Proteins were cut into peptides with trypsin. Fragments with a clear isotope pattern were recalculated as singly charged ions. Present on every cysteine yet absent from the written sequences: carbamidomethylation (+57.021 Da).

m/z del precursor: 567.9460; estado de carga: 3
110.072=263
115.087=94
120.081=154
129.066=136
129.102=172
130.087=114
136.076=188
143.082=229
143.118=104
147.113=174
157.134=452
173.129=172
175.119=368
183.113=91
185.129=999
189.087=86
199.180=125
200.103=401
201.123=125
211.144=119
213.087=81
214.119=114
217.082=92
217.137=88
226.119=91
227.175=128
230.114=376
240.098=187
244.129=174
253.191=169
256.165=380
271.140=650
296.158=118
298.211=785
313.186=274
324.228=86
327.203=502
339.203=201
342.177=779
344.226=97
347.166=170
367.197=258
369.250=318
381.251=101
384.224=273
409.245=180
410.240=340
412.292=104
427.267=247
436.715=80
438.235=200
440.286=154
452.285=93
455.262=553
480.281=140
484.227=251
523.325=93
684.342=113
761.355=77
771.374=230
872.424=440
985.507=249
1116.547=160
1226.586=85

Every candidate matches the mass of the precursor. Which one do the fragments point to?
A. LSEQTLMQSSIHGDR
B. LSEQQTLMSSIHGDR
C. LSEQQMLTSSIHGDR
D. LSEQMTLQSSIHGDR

C, LSEQQMLTSSIHGDR.

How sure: 0.99
Labelled peaks: 110.072 (immonium H), 173.129 (a2), 175.119 (y1), 183.113 (b2-H2O), 201.123 (b2), 347.166 (y3), 436.715 (y8^2), 484.227 (y4), 684.342 (y6), 771.374 (y7), 872.424 (y8), 985.507 (y9), 1116.547 (y10), 1226.586 (y11-H2O)